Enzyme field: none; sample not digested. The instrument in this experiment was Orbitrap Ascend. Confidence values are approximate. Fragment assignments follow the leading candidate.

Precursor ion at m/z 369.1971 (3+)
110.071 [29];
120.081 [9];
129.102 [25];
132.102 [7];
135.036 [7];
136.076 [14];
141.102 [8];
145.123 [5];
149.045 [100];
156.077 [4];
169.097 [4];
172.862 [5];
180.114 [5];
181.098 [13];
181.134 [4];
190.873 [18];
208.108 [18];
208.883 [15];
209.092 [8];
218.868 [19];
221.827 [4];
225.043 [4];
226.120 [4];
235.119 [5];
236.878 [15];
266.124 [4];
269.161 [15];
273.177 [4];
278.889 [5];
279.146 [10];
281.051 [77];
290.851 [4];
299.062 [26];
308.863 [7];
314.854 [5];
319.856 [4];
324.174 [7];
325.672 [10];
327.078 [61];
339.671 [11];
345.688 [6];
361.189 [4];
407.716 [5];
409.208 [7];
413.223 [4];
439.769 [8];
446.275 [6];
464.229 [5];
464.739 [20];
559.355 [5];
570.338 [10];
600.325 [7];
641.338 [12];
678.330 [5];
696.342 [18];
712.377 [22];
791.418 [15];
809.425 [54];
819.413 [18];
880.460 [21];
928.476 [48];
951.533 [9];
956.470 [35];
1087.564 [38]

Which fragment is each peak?
132.102 y1+
269.161 y2+
641.338 y5+
712.377 y6+
809.425 y7+
880.460 y8+
226.120 b2+
791.418 y7-H2O+
208.108 b2-H2O+
209.092 b2-NH3+
279.146 b3-H2O+
345.688 b7-H2O++
819.413 b8-H2O+
956.470 b9-H2O+
678.330 PASREH internal
110.071 immonium H

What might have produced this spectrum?
QPAPASREHL - almost certain

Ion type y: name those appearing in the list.
y1, y2, y5, y6, y7 and y8.